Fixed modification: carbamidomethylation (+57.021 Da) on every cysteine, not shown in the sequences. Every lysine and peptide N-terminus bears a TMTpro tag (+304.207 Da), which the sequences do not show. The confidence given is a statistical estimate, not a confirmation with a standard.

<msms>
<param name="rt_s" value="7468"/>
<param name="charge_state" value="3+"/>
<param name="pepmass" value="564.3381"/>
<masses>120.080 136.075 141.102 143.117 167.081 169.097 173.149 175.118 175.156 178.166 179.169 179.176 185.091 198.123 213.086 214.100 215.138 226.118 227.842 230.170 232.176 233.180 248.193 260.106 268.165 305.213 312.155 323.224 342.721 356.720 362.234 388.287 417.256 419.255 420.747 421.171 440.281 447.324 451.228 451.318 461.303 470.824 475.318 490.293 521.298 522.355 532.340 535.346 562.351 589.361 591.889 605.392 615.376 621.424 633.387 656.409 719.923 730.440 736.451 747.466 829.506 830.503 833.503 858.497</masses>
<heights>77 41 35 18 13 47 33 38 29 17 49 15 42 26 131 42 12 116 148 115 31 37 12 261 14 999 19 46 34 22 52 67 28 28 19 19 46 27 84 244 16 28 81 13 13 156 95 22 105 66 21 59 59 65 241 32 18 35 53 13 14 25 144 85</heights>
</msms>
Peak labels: 451.318 y1 +K, 522.355 y2 +A, 621.424 y3 +V, 736.451 y4 +D, 833.503 y5 +P, 417.256 y5++, 362.234 b1 +G, 475.318 b2 +I, 532.340 b3 +G, 633.387 b4 +T, 730.440 b5 +P, 858.497 b6 +Q, 521.298 y7-NH3++, 615.376 b4-H2O, 447.324 a2, 605.392 a4, 830.503 a6, 312.155 int PDV, 305.213 cleaved tag
Candidates:
#1 GIGTPQPDVAK	99%
PTMs: only the fixed ones | Matched intensity: 54% | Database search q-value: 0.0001 | Observed mass: 1689.992 Da | Order not shown by the fragments: none

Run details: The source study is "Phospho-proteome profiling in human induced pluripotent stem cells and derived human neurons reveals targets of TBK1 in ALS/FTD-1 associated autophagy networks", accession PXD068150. This one is from Homo sapiens. Cell pellets lysed in guanidine HCl, reduced, alkylated, LysC/trypsin digested, TMTpro 18-plex labelled and pooled; TiO2 phosphopeptide enrichment with flow-through kept; high-pH reversed-phase fractionation; Orbitrap LC-MS/MS with HCD MS2. Recorded for this sample: method: TMTpro 18-plex, Orbitrap HCD MS2. Proteolysis: trypsin. MS/MS fragmentation: HCD.